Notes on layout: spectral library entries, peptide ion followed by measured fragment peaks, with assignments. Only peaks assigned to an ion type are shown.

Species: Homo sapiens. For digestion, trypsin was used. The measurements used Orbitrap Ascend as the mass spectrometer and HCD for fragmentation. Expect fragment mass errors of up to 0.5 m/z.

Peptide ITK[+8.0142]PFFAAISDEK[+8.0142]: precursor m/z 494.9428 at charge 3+
	1132.61, 55 "y10"
	670.39, 74 "y6"
	599.36, 100 "y5"
	486.22, 89 "y4"
	448.29, 52 "b4"
	284.17, 52 "y2"
	215.14, 38 "b2"
	155.09, 38 "y1"
Confidence in the match: near certain, 99%